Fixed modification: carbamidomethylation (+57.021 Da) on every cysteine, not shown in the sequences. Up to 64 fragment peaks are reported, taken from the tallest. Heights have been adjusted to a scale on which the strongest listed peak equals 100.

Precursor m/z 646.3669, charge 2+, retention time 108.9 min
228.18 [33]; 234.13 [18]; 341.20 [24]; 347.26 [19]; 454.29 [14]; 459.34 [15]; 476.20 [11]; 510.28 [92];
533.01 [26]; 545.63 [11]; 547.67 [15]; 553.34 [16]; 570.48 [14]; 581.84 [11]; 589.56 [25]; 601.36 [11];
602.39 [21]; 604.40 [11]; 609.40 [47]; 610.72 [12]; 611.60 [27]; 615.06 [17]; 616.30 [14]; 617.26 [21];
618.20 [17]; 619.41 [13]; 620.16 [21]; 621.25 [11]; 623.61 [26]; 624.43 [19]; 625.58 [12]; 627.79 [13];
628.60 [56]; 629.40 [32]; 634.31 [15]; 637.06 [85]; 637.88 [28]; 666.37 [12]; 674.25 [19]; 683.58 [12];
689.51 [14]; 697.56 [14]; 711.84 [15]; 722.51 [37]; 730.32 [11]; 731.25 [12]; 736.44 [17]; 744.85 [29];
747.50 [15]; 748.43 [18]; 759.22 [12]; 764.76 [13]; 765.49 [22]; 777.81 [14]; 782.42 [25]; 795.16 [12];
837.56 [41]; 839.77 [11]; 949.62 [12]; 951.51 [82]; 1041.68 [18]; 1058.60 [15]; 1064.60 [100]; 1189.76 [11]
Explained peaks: b2 at 228.18; y2 at 234.13; b3 at 341.20; y3 at 347.26; y4 at 510.28; y9++ at 533.01; b5-NH3 at 553.34; y5 at 609.40; precursor-H2O++ at 637.06; b6-NH3 at 666.37; y6 at 722.51; b7-NH3 at 765.49; b7 at 782.42; y7 at 837.56; y8 at 951.51; b9 at 1058.60; y9 at 1064.60
Hits:
  LNLNDLVYISK: very high, 99%
Elemental formula: C59H98N14O18
Calculated monoisotopic mass: 1290.7184 Da
Mass error: +0.7 ppm
Intensity explained: 47%
Cleavages seen: 8 of 10
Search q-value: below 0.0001
Measured neutral mass: 1290.719 Da
Stretches of unproven order: L1-N2, S10-K11

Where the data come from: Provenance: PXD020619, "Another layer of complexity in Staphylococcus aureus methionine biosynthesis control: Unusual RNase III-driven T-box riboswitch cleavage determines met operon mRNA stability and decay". Biological source: Staphylococcus aureus subsp. aureus str. Newman. Proteins were proteolysed with trypsin. Fragment ions were generated by CID. Low-resolution MS/MS; allow 0.5 m/z on fragment masses.